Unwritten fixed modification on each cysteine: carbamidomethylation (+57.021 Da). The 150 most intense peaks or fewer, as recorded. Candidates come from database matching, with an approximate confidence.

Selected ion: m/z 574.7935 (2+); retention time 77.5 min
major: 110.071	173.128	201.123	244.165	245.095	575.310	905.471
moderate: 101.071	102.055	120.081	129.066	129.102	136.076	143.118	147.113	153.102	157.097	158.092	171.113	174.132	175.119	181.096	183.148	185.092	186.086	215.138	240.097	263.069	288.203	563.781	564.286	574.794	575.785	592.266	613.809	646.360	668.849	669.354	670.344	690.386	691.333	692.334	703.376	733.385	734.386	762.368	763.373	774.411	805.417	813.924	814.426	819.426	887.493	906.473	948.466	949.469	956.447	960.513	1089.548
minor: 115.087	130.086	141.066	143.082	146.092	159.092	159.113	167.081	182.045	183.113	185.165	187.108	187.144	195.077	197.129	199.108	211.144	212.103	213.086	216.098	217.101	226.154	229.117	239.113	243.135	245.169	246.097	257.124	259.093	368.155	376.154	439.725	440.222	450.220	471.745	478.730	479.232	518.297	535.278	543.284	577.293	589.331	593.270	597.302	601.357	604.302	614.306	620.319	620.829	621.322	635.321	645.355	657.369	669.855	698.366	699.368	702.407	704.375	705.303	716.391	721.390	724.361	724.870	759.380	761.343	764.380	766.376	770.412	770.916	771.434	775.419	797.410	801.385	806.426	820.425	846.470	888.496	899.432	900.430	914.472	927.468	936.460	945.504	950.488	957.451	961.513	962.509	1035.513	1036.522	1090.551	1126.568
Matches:
  SIEELFADPK (0.75)
  TVEELFADPK (0.10)
More than one sequence is compatible with the scan.
Precursor neutral mass: 1147.572 Da
Annotated peaks (best match):
- a(2), 173.128
- y(2), 244.165
- b(2), 201.123
- imm F, 120.081
- y(8), 948.466
- y(1)-H2O, 129.102
- y(8) iso1, 949.469
- y(1), 147.113
- imm E, 102.055
- y(7), 819.426
- prec++, 574.794
- y(6), 690.386
- a(2) iso1, 174.132
- y(5), 577.293
- y(1)-NH3, 130.086
- y(2)-H2O, 226.154
- y(7) iso1, 820.425
- y(2) iso1, 245.169
- b(2)-H2O, 183.113

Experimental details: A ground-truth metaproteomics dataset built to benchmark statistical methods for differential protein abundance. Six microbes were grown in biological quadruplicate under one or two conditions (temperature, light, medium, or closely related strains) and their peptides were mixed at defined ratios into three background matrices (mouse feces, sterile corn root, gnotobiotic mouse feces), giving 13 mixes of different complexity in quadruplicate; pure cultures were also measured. Digestion enzyme: trypsin. The mass spectrometer used was Orbitrap Exploris 480, with HCD as the fragmentation method.